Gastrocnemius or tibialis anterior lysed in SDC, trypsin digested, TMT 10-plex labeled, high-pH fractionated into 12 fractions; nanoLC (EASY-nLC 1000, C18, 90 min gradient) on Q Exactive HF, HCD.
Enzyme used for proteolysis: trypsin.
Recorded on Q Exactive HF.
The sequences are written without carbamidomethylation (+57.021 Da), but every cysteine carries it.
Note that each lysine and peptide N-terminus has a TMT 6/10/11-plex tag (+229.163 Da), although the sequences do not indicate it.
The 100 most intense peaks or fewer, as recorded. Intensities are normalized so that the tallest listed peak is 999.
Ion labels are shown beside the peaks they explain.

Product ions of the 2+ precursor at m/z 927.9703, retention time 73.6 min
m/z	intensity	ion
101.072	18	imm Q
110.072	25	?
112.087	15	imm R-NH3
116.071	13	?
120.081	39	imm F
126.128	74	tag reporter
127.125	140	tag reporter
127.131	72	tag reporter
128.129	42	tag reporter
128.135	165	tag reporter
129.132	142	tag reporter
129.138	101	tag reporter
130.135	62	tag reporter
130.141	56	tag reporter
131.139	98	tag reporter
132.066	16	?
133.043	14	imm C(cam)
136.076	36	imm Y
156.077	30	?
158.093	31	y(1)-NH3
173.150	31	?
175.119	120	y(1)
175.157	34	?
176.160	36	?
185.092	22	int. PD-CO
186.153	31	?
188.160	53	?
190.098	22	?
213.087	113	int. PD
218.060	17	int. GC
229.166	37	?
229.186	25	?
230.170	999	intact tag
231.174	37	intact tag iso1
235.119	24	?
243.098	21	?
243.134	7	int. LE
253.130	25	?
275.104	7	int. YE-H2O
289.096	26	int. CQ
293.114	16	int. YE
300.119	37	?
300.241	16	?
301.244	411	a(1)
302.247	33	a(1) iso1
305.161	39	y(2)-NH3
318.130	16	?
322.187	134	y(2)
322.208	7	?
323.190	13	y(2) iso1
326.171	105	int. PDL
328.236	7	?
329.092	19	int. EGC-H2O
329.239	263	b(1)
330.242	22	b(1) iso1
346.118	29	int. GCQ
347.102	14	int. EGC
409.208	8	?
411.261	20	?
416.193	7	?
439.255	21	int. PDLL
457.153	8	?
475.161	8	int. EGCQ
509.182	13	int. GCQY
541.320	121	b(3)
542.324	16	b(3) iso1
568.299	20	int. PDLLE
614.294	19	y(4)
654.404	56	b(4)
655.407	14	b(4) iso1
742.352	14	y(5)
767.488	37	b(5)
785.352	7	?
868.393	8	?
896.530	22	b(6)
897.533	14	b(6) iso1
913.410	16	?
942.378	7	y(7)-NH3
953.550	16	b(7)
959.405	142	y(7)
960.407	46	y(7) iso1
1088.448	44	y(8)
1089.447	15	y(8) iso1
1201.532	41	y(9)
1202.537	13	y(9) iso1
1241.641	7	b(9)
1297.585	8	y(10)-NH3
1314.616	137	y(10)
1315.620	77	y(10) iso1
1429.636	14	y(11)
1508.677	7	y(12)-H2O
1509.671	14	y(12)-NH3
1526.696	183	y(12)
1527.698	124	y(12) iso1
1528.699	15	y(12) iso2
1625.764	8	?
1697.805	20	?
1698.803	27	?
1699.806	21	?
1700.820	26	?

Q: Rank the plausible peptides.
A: VPDLLEGCQYEFR (prob. 0.99)

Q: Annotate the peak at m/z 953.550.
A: What appears at m/z 953.550 is b(7), namely the first 7 residues (VPDLLEG), charge 1+.

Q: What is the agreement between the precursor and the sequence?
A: The calculated m/z is 927.9665, so the error is +4.1 ppm.